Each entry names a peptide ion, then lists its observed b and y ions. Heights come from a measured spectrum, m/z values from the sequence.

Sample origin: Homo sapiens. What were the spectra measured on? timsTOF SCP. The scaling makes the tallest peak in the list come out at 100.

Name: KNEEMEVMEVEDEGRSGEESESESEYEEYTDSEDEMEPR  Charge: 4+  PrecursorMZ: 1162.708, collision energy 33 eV
[272.172,100] y2
[401.214,73] y3
[532.255,39] y4
[604.740,57] y10^2
[610.270,53] b10^2
[661.297,16] y5
[686.272,60] y11^2
[750.793,56] y12^2
[761.313,35] b6
[776.324,32] y6
[905.367,24] y7
[961.368,29] y15^2
[992.399,39] y8
[1107.426,25] y9
[1208.474,7] y10
[1212.494,7] b21^2

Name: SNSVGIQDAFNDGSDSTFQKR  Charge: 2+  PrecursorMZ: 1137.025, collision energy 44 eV
[431.272,41] y3
[445.204,56] b5
[686.347,70] b7
[766.421,41] y6
[801.374,59] b8
[1025.501,100] y9

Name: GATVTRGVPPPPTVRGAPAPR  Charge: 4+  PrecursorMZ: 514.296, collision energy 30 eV
[329.182,49] b4
[343.209,20] y3
[430.230,50] b5
[440.262,45] y4
[511.299,61] y5
[517.293,7] b11^2
[559.825,45] y11^2
[568.320,100] y6
[586.331,46] b6
[608.352,83] y12^2
[616.343,21] b13^2
[643.352,77] b7
[656.878,39] y13^2
[724.421,31] y7
[742.421,41] b8
[936.526,27] b10
[1021.590,28] y10

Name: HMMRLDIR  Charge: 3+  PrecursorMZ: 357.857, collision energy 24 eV
[269.107,48] b2
[288.203,100] y2
[392.683,24] b6^2
[403.230,32] y3
[449.225,28] b7^2
[467.752,24] y7^2
[516.314,24] y4

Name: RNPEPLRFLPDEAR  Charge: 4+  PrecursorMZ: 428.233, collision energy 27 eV
[246.156,54] y2
[271.151,42] b2
[368.204,37] b3
[375.199,73] y3
[432.246,9] b7^2
[490.226,59] y4
[497.247,59] b4
[505.780,7] b8^2
[562.322,38] b9^2
[587.278,57] y5
[607.338,100] y10^2
[700.362,26] y6